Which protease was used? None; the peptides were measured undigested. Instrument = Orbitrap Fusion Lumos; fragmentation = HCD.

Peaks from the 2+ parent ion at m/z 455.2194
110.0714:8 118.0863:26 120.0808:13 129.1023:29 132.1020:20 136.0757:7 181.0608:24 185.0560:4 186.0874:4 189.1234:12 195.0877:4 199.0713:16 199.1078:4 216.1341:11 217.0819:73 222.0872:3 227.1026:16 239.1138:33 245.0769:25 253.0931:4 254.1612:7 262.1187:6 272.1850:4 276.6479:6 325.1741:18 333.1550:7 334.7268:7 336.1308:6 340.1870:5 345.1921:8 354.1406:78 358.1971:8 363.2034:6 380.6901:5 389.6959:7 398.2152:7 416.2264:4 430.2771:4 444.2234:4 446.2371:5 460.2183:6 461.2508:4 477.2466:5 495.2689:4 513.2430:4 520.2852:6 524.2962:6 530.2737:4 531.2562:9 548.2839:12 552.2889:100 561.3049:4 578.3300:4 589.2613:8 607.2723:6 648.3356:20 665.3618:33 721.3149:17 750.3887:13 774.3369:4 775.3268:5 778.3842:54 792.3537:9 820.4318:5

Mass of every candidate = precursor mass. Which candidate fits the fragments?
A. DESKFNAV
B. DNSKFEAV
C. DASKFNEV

A: DESKFNAV.

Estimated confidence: 99%
Annotated peaks: 118.0863 y(1) | 189.1234 y(2) | 578.3300 y(5) | 665.3618 y(6) | 245.0769 b(2) | 607.2723 b(5) | 721.3149 b(6) | 792.3537 b(7) | 561.3049 y(5)-NH3 | 648.3356 y(6)-NH3 | 589.2613 b(5)-H2O | 774.3369 b(7)-H2O | 775.3268 b(7)-NH3 | 217.0819 a(2) | 333.1550 int. FNA | 345.1921 int. SKF-H2O | 363.2034 int. SKF | 461.2508 int. KFNA | 477.2466 int. SKFN | 120.0808 imm. F